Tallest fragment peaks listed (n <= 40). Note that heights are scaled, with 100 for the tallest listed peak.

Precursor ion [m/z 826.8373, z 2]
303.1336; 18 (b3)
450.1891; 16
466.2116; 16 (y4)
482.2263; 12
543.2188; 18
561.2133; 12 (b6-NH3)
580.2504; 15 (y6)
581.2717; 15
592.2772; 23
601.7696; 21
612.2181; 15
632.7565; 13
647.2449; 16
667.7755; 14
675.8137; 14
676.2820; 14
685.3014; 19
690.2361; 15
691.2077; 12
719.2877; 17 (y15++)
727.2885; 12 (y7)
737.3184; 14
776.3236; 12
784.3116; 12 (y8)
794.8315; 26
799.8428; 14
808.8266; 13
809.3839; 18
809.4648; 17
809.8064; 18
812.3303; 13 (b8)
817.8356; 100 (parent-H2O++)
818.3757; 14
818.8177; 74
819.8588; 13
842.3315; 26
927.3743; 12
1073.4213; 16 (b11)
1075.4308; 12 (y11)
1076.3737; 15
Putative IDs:
1) QSSSTSSFGGM(+15.99)GGGSM(+15.99)R - 99%
Chemical formula: C62H101N21O28S2 | Theoretical neutral mass: 1651.6566 Da | Matched intensity: 32% | Bonds covered: 8 of 16 | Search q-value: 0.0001 | Observed mass: 1651.660 Da | Residues the ladder does not order: Q1-S2, S4-S6, S7-F8, G14-R17

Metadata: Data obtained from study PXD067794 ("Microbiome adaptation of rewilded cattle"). Taxonomy: Bos taurus. Recorded for this sample: material: feces; setting: rewilded free-ranging herd, forest and coastal foraging; extract: microbial cell protein, in-gel tryptic digest. The protease here was trypsin. Spectra were acquired on timsTOF Pro.